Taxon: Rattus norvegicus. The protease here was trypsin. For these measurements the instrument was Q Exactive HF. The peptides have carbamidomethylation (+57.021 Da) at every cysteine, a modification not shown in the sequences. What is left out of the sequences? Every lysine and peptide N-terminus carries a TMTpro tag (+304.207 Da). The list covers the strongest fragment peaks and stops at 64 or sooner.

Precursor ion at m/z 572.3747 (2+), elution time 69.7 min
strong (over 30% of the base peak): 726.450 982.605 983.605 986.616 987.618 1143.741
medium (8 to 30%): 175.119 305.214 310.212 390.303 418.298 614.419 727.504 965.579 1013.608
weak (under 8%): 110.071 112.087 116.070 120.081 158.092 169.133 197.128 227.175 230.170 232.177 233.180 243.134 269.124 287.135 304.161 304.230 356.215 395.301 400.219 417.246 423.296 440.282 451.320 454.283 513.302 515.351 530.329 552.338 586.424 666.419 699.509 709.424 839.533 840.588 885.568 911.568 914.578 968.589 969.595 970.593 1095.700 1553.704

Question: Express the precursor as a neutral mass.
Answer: The calculation (m/z − 1.00728) × 2 returns 1142.735 Da.

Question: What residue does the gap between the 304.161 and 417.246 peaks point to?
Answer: Gap 113.085: leucine or isoleucine (L/I), residue mass 113.084.

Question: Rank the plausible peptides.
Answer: IPVIIER [firm]

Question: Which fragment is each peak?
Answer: [(112.087, "immonium R-NH3"), (158.092, "y1-NH3"), (175.119, "y1"), (287.135, "y2-NH3"), (304.161, "y2"), (305.214, "cleaved tag"), (310.212, "PVI internal"), (356.215, "IIE internal"), (390.303, "a1"), (400.219, "y3-NH3"), (417.246, "y3"), (418.298, "b1"), (423.296, "PVII internal"), (513.302, "y4-NH3"), (515.351, "b2"), (530.329, "y4"), (552.338, "PVIIE internal"), (586.424, "a3"), (614.419, "b3"), (699.509, "a4"), (709.424, "y6-NH3"), (726.450, "y6"), (727.504, "b4"), (840.588, "b5"), (1143.741, "precursor")]

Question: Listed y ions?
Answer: y1, y2, y3, y4 and y6.